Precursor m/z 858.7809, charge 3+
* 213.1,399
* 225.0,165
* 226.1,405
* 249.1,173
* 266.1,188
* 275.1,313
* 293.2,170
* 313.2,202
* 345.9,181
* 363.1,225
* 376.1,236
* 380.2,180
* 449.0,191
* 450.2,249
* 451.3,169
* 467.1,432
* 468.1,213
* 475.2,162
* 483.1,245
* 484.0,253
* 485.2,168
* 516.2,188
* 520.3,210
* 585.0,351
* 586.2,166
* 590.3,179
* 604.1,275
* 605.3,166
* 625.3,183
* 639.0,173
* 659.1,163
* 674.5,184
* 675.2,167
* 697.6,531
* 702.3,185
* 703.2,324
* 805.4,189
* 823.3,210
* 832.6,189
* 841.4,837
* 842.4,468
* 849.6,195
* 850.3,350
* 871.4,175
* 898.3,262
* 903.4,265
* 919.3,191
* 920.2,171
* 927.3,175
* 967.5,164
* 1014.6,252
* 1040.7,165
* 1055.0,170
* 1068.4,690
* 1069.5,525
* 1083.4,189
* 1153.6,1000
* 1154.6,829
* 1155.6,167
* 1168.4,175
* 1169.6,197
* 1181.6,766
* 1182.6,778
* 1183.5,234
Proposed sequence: GGTLRENLGLGIPQHQSVLHSSHH (99%)
Modifications: none; Theoretical neutral mass: 2573.3211 Da; Error: -0.1 ppm; Matched intensity: 35%; Bonds covered: 10 of 23; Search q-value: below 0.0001; Protein match: N-acetyl-S-alkylcysteine sulfoxide monooxygenase (cmoJ, O34974); Position in protein: 419-442; Protein's organism: Bacillus subtilis; Precursor neutral mass: 2573.321 Da
Marked peaks:
841.4 → b(8)
1181.6 → b(12)
1068.4 → b(11)
697.6 → y(12)++ or y(19)+++
1069.5 → b(11) isotope
842.4 → b(8) isotope
467.1 → y(4)
585.0 → y(10)++
275.1 → y(2)-H2O
604.1 → y(5)
903.4 → y(8)
898.3 → b(9)
823.3 → b(8)-H2O
380.2 → y(3)
1168.4 → y(10)
293.2 → y(2)

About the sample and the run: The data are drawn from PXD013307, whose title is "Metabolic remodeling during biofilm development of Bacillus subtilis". Organism: Bacillus subtilis subsp. subtilis NCIB 3610 = ATCC 6051 = DSM 10. Time-resolved study of metabolic remodeling during pellicle biofilm development in Bacillus subtilis, combining metabolomics, transcriptomics and proteomics. Biofilm cells were sampled at time points from 8 to 32 hours of growth; these runs are proteomic analyses of late biofilm time points. Sample details: strain: NCIB 3610; material: pellicle biofilm cells; time: 28 h. The proteins were cleaved with trypsin. MS/MS fragmentation: HCD. Fragment masses are of low resolution, good to about 0.5 m/z.